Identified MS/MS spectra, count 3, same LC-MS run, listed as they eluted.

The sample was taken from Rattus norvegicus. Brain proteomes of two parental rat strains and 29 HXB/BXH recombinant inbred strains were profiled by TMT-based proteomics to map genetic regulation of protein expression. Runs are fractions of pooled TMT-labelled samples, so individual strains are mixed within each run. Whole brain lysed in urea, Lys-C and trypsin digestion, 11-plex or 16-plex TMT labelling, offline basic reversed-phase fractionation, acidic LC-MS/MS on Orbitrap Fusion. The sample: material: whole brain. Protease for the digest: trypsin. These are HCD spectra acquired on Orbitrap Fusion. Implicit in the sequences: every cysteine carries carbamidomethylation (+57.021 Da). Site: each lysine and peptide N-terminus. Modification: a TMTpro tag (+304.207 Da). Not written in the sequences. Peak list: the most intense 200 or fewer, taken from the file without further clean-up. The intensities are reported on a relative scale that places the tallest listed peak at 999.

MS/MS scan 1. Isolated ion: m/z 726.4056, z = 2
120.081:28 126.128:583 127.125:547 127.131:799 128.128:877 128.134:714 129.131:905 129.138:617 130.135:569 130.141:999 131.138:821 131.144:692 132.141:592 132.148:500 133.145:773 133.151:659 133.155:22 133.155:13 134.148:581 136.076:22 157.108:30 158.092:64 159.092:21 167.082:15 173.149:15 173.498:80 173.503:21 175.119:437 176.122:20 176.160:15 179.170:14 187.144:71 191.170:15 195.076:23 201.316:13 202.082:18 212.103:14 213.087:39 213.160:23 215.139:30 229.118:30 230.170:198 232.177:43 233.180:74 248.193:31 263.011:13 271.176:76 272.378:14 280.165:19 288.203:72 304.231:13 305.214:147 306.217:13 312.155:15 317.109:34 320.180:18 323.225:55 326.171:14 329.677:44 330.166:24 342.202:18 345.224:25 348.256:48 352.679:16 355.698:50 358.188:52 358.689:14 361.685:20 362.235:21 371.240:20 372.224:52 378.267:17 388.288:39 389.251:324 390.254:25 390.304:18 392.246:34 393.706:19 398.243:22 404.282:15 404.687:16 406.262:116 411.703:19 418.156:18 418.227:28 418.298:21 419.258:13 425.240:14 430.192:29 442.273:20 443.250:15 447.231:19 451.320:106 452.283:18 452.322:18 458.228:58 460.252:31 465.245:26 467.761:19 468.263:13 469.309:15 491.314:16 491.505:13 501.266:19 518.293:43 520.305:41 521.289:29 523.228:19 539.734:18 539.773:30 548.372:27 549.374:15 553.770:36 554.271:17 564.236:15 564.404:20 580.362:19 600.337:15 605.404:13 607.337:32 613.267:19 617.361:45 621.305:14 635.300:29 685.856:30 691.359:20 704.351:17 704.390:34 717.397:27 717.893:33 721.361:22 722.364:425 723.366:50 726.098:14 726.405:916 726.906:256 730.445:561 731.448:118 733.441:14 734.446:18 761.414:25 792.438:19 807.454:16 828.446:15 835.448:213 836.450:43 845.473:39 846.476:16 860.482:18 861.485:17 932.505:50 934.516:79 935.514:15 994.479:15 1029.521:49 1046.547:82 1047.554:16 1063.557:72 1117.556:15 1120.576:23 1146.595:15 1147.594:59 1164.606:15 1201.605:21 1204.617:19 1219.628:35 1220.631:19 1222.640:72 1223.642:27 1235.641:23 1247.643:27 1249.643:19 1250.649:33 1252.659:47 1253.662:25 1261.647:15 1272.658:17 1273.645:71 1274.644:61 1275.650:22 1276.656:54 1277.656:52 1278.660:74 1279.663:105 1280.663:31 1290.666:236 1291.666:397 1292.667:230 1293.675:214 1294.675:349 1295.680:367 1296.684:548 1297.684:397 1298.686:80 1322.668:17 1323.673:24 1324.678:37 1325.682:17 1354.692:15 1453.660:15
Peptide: TNSDIVETLR (99%)
Modified residues: only the fixed ones; Mass error: +1.0 ppm; Bonds covered: 9 of 9; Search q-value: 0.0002
Peak annotations:
  126.128 tag reporter
  127.125 tag reporter
  127.131 tag reporter
  128.128 tag reporter
  128.134 tag reporter
  129.131 tag reporter
  129.138 tag reporter
  130.135 tag reporter
  130.141 tag reporter
  131.138 tag reporter
  131.144 tag reporter
  132.141 tag reporter
  132.148 tag reporter
  133.145 tag reporter
  133.151 tag reporter
  133.155 tag reporter
  133.155 tag reporter
  134.148 tag reporter
  157.108 y1-H2O
  158.092 y1-NH3
  175.119 y1
  176.122 y1 isotope
  271.176 y2-NH3
  288.203 y2
  305.214 whole tag
  306.217 whole tag isotope
  312.155 internal VET-H2O
  317.109 internal NSD
  330.166 internal VET
  342.202 internal IVE
  371.240 y3-H2O
  372.224 y3-NH3
  378.267 a1
  389.251 y3
  390.254 y3 isotope
  406.262 b1
  430.192 internal NSDI
  443.250 internal IVET
  501.266 y4-NH3
  518.293 y4
  520.305 b2
  600.337 y5-NH3
  607.337 b3
  617.361 y5
  704.351 b4-H2O
  717.397 p-H2O^2+
  717.893 p-NH3^2+
  722.364 b4
  723.366 b4 isotope
  726.405 p^2+
  726.906 p^2+ isotope
  730.445 y6
  731.448 y6 isotope
  807.454 a5
  828.446 y7-NH3
  835.448 b5
  836.450 b5 isotope
  845.473 y7
  846.476 y7 isotope
  932.505 y8
  934.516 b6
  935.514 b6 isotope
  1029.521 y9-NH3
  1046.547 y9
  1047.554 y9 isotope
  1063.557 b7
  1146.595 b8-H2O
  1164.606 b8

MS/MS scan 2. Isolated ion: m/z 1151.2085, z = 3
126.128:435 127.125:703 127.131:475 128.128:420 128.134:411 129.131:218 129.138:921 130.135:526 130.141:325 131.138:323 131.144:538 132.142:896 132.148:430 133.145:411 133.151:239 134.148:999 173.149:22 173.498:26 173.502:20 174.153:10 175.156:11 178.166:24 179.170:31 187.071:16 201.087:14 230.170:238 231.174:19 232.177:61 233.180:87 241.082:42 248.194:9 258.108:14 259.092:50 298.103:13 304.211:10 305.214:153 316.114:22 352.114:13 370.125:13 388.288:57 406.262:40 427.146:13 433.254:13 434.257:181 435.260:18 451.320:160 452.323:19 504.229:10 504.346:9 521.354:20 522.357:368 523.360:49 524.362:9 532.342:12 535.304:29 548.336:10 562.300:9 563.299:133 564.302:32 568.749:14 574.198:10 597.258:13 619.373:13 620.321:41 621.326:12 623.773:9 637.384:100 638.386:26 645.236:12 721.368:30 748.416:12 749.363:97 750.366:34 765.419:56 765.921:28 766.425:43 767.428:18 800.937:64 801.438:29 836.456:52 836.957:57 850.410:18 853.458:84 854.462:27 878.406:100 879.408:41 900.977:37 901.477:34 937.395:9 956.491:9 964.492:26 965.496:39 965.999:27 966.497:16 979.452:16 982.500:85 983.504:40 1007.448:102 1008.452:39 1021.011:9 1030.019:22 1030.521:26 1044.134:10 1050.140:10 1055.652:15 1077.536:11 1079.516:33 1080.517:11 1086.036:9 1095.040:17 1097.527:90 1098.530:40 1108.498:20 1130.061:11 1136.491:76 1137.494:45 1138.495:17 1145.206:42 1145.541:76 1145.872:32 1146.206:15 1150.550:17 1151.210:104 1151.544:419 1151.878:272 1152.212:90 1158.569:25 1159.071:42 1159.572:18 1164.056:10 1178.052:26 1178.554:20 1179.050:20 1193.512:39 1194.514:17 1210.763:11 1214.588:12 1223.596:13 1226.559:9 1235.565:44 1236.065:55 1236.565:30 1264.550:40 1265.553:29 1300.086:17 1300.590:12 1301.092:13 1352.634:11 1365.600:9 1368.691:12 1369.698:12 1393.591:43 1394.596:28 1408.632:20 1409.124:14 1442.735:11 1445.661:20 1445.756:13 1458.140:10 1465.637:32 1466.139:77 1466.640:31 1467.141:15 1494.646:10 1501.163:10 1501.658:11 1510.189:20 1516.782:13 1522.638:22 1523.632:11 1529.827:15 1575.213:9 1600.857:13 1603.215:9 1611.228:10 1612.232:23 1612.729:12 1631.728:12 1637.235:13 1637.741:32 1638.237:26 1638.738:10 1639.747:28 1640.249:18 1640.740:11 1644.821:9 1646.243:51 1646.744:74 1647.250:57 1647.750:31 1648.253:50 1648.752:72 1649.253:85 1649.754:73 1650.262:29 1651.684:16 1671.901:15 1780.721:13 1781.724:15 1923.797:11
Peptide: EEGEEEEGAEEEEAAKDESEDAK (99%)
Modified residues: only the fixed ones; Mass error: -1.9 ppm; Bonds covered: 21 of 22; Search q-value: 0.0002; Source protein: Neurofilament light polypeptide (Nefl, P19527)
Peak annotations:
  126.128 tag reporter
  127.125 tag reporter
  127.131 tag reporter
  128.128 tag reporter
  128.134 tag reporter
  129.131 tag reporter
  129.138 tag reporter
  130.135 tag reporter
  130.141 tag reporter
  131.138 tag reporter
  131.144 tag reporter
  132.142 tag reporter
  132.148 tag reporter
  133.145 tag reporter
  133.151 tag reporter
  134.148 tag reporter
  187.071 internal EG
  201.087 internal AE
  241.082 internal EE-H2O
  258.108 internal EGA
  259.092 internal EE
  298.103 internal EGE-H2O
  305.214 whole tag
  316.114 internal EGE
  406.262 a1
  434.257 b1
  435.260 b1 isotope
  451.320 y1
  452.323 y1 isotope
  504.346 y2-H2O
  522.357 y2
  523.360 y2 isotope
  524.362 y2 2nd isotope
  535.304 a2
  548.336 internal KD
  563.299 b2
  564.302 b2 isotope
  619.373 y3-H2O
  620.321 b3
  621.326 b3 isotope
  637.384 y3
  638.386 y3 isotope
  721.368 a4
  748.416 y4-H2O
  749.363 b4
  750.366 b4 isotope
  765.419 y8^2+
  765.921 y8^2+ isotope
  766.425 y8^2+ 2nd isotope
  800.937 y9^2+
  801.438 y9^2+ isotope
  836.456 y10^2+
  836.957 y10^2+ isotope
  850.410 a5
  853.458 y5
  854.462 y5 isotope
  878.406 b5
  879.408 b5 isotope
  900.977 y11^2+
  901.477 y11^2+ isotope
  956.491 y12-H2O^2+
  964.492 y6-H2O
  965.496 y12^2+
  965.999 y12^2+ isotope
  966.497 y12^2+ 2nd isotope
  979.452 a6
  982.500 y6
  983.504 y6 isotope
  1007.448 b6
  1008.452 b6 isotope
  1021.011 y13-H2O^2+
  1030.019 y13^2+
  1030.521 y13^2+ isotope
  1079.516 y7-H2O
  1080.517 y7-H2O isotope
  1086.036 y14-NH3^2+
  1097.527 y7
  1098.530 y7 isotope
  1108.498 a7
  1130.061 y15^2+
  1136.491 b7
  1137.494 b7 isotope
  1138.495 b7 2nd isotope
  1145.206 p-H2O^3+
  1145.541 p-H2O^3+ isotope
  1145.872 p-H2O^3+ 2nd isotope
  1146.206 p-H2O^3+ 3rd isotope
  1151.210 p^3+
  1158.569 y16^2+
  1159.071 y16^2+ isotope
  1159.572 y16^2+ 2nd isotope
  1178.052 b16^2+
  1178.554 b16^2+ isotope
  1179.050 b16^2+ 2nd isotope
  1193.512 b8
  1194.514 b8 isotope
  1214.588 y17-NH3^2+
  1226.559 b17-H2O^2+
  1235.565 b17^2+
  1236.065 b17^2+ isotope
  1236.565 b17^2+ 2nd isotope
  1264.550 b9
  1265.553 b9 isotope
  1300.086 b18^2+
  1300.590 b18^2+ isotope
  1301.092 b18^2+ 2nd isotope
  1365.600 a10
  1393.591 b10
  1394.596 b10 isotope
  1465.637 b21^2+
  1466.139 b21^2+ isotope
  1466.640 b21^2+ 2nd isotope
  1467.141 b21^2+ 3rd isotope
  1494.646 a11
  1501.163 b22^2+
  1501.658 b22^2+ isotope
  1522.638 b11
  1523.632 b11 isotope
  1529.827 y8
  1600.857 y9
  1651.684 b12
  1671.901 y10
  1780.721 b13
  1781.724 b13 isotope

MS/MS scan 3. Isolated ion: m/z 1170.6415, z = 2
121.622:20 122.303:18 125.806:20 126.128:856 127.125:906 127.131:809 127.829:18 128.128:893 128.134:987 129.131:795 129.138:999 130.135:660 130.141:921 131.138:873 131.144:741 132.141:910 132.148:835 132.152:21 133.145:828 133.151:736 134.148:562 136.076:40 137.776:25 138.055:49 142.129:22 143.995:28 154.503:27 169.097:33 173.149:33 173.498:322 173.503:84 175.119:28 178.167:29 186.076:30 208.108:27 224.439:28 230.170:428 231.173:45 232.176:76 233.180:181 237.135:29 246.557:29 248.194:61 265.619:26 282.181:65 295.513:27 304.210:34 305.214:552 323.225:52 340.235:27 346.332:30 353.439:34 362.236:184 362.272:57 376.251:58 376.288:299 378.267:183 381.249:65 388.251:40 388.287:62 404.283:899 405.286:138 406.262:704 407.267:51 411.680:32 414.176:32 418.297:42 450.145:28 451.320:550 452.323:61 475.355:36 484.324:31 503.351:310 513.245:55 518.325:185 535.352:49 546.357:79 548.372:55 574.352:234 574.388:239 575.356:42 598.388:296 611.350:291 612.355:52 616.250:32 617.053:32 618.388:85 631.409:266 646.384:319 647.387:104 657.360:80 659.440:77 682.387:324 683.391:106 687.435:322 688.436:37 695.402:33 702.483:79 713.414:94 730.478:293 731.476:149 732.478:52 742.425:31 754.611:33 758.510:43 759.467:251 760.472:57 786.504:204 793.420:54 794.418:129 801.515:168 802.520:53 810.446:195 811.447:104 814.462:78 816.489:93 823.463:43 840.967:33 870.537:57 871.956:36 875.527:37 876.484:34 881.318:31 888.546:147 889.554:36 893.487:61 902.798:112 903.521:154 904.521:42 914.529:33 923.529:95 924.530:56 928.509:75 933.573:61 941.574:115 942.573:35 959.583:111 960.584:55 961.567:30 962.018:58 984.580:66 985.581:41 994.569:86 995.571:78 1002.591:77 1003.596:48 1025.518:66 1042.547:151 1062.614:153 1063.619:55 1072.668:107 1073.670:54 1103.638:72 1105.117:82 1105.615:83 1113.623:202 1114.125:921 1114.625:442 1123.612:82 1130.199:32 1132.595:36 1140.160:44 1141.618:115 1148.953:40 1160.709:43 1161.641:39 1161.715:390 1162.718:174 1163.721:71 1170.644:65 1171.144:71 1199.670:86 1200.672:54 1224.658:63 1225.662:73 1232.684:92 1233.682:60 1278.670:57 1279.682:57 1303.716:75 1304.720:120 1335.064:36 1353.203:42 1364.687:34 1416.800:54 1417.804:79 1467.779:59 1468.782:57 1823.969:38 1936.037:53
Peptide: TPALVFEHVNNTDFK (99%)
Modified residues: only the fixed ones; Mass error: -3.7 ppm; Bonds covered: 13 of 14; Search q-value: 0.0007
Peak annotations:
  126.128 tag reporter
  127.125 tag reporter
  127.131 tag reporter
  128.128 tag reporter
  128.134 tag reporter
  129.131 tag reporter
  129.138 tag reporter
  130.135 tag reporter
  130.141 tag reporter
  131.138 tag reporter
  131.144 tag reporter
  132.141 tag reporter
  132.148 tag reporter
  132.152 tag reporter
  133.145 tag reporter
  133.151 tag reporter
  134.148 tag reporter
  282.181 internal PAL
  305.214 whole tag
  378.267 a1
  381.249 internal PALV
  406.262 b1
  407.267 b1 isotope
  414.176 internal FEH
  451.320 y1
  452.323 y1 isotope
  513.245 internal VFEH
  546.357 a3
  574.352 b3
  575.356 b3 isotope
  598.388 y2
  657.360 internal PALVFE
  659.440 a4
  687.435 b4
  688.436 b4 isotope
  695.402 y3-H2O
  713.414 y3
  758.510 a5
  786.504 b5
  814.462 y4
  871.956 b13^2+
  928.509 y5
  933.573 b6
  1025.518 y6-NH3
  1042.547 y6
  1062.614 b7
  1063.619 b7 isotope
  1123.612 y7-H2O
  1141.618 y7
  1161.641 p-H2O^2+
  1170.644 p^2+
  1171.144 p^2+ isotope
  1199.670 b8
  1200.672 b8 isotope
  1278.670 y8
  1279.682 y8 isotope